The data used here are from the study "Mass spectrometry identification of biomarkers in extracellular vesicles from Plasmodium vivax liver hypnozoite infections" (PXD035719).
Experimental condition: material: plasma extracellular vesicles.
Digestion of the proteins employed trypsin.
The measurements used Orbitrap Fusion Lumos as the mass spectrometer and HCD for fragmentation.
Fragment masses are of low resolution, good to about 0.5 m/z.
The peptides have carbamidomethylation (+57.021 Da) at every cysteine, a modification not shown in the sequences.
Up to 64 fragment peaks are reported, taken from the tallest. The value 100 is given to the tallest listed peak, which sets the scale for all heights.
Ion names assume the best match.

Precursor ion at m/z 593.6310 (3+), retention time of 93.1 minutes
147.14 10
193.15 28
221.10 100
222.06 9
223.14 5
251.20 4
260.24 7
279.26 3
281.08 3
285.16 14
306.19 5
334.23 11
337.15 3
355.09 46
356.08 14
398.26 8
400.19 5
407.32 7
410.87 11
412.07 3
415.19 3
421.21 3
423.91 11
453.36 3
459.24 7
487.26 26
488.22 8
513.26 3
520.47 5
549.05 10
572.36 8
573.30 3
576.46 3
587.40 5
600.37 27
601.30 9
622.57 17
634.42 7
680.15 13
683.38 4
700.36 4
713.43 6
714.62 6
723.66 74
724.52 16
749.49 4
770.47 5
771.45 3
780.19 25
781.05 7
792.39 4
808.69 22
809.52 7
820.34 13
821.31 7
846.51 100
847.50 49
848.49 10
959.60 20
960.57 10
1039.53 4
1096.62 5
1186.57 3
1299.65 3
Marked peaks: 147.14 -> y1 +K | 260.24 -> y2 +L | 407.32 -> y3 +F | 520.47 -> y4 +L | 634.42 -> y5 +N | 749.49 -> y6 +D | 846.51 -> y7 +P | 423.91 -> y7²⁺ | 959.60 -> y8 +I | 1096.62 -> y9 +H | 549.05 -> y9²⁺ | 622.57 -> y10²⁺ +F | 680.15 -> y11²⁺ +D | 723.66 -> y12²⁺ +S | 780.19 -> y13²⁺ +L | 808.69 -> y14²⁺ +G | 221.10 -> b2 +M(diox)G | 334.23 -> b3 +L | 421.21 -> b4 +S | 683.38 -> b6 +DF | 820.34 -> b7 +H | 410.87 -> b7²⁺ | 193.15 -> a2 | 306.19 -> a3 | 821.31 -> b7+i | 847.50 -> y7+i | 960.57 -> y8+i
Potential peptides:
1. M(diox)GLSDFHIPDNLFLK | 90%
Elemental formula: C81H123N19O24S
Precursor error: +0.1 ppm
Explained intensity: 66%
Bonds covered: 14 of 14
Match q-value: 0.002
Precursor neutral mass: 1777.871 Da
Stretches of unproven order: none